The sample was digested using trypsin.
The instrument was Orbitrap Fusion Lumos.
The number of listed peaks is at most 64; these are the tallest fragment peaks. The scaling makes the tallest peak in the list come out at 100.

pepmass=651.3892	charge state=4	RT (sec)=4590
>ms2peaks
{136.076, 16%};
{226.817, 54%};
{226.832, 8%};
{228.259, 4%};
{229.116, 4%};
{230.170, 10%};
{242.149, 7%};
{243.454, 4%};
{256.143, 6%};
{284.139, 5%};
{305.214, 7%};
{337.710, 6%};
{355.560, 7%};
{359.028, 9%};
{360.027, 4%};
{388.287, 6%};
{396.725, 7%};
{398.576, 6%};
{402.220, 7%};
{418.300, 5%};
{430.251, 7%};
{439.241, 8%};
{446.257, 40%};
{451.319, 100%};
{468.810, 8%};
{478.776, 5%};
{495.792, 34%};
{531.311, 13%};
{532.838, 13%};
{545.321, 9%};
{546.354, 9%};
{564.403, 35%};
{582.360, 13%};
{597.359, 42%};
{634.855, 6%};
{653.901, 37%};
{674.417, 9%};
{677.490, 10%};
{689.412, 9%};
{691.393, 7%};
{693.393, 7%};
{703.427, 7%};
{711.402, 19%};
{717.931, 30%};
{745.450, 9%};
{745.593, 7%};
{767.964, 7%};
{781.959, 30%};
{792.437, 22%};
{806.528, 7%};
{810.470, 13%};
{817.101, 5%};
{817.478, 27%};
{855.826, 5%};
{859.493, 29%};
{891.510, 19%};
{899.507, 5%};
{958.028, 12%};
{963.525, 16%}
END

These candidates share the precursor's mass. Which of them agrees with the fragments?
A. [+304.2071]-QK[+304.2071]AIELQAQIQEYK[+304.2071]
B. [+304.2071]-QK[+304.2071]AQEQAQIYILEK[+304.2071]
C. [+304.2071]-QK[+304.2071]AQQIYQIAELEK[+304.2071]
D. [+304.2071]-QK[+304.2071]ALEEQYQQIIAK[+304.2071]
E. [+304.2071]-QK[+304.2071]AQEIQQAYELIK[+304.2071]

[+304.2071]-QK[+304.2071]AQEIQQAYELIK[+304.2071], candidate E. Matched ions (b and y): 2 for A, 6 for B, 3 for C, 2 for D and 12 for E.

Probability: 99%
Assigned peaks: 451.319 y1+; 597.359 b5++; 653.901 b6++; 564.403 y2+; 717.931 b7++; 781.959 b8++; 817.478 b9++; 963.525 b11++; 136.076 imm. Y; 532.838 b4++; 677.490 y3+; 468.810 b3++; 242.149 int. IQ; 305.214 cleaved tag; 806.528 y4+
Probably mixed in: [+304.2071]-QLQANPWVEMK[+304.2071] (3+), giving 546.354 b2+; 582.360 y2+; 674.417 b3+; 711.402 y3+; 745.450 b4+; 810.470 y4+; 859.493 b5+